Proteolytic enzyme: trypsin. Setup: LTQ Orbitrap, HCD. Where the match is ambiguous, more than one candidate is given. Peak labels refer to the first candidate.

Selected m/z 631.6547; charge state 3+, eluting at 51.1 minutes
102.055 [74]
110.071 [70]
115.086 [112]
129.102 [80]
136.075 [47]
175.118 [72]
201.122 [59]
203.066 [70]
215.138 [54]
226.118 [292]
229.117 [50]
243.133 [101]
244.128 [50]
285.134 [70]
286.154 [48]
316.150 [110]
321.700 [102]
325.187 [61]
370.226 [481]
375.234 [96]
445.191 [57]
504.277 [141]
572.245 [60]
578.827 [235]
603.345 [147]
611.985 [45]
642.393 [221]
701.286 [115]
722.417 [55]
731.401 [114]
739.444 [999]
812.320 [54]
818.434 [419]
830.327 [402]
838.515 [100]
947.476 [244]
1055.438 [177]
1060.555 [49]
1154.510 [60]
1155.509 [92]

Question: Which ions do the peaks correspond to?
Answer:
739.444,y7
370.226,y7²⁺
830.327,b7
226.118,internal-PQ
642.393,y6
1055.438,b9
701.286,b6
321.700,y6²⁺
838.515,y8
375.234,y3
102.055,immonium E
175.118,y1
110.071,immonium H
285.134,b2
325.187,internal-PQV
1154.510,b10
572.245,b5
201.122,internal-LS
722.417,y7-NH3
812.320,b7-H2O

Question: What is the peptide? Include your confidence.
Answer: HFSEAEEPQVPPAVLSR
Certainty: secure

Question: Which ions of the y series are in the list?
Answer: y1, y3, y6, y7 and y8.